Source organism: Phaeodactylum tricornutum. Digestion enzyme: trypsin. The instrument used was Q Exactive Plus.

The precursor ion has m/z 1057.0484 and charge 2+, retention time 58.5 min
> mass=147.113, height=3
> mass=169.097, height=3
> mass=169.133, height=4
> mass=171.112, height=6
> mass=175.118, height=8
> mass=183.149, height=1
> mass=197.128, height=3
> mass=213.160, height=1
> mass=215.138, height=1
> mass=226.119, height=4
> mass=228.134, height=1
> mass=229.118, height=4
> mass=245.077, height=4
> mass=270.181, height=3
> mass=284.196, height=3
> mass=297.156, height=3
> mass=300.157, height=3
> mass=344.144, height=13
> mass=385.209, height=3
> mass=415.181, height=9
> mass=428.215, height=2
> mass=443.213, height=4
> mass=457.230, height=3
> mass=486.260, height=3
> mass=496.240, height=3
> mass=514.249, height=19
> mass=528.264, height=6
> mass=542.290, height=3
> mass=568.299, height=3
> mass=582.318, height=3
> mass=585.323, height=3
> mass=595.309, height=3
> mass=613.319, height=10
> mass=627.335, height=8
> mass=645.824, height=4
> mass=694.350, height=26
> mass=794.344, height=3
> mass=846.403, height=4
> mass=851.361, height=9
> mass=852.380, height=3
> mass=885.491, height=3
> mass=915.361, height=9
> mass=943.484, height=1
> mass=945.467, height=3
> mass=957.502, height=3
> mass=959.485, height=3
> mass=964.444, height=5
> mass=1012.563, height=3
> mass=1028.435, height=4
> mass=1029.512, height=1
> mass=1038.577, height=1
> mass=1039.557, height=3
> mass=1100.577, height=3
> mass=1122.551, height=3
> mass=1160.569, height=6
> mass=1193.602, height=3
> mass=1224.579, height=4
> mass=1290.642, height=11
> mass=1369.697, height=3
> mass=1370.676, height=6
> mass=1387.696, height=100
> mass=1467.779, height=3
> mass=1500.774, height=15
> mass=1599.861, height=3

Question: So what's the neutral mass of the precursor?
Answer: 2112.082 Da. Working: subtract the proton mass 1.00728 from the m/z, then multiply by 2.

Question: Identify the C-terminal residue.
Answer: Arginine, symbol R.

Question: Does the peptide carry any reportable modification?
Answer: None to report.

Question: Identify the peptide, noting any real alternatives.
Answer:
1. AVVDEVLPPAYLSEQNNVR | 99%

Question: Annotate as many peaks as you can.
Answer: 175.118 [y1] | 846.403 [y7] | 959.485 [y8] | 1122.551 [y9] | 1290.642 [y11] | 645.824 [y11++] | 1387.696 [y12] | 694.350 [y12++] | 1500.774 [y13] | 1599.861 [y14] | 171.112 [b2] | 270.181 [b3] | 385.209 [b4] | 514.249 [b5] | 613.319 [b6] | 1370.676 [y12-NH3] | 496.240 [b5-H2O] | 595.309 [b6-H2O] | 585.323 [a6] | 169.097 [int PA] | 213.160 [int VL] | 229.118 [int EV] | 245.077 [int DE] | 344.144 [int VDE] | 443.213 [int VVDE] | 457.230 [int DEVL]

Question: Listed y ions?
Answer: y1, y7, y8, y9, y11, y12, y13 and y14.

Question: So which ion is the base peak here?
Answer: Peak at m/z 1387.696, assigned y12: the last 12 residues (PPAYLSEQNNVR), charge 1+.

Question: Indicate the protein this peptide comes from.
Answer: MI domain-containing protein (PHATRDRAFT_50049, B7GCR5), residues 265 to 283.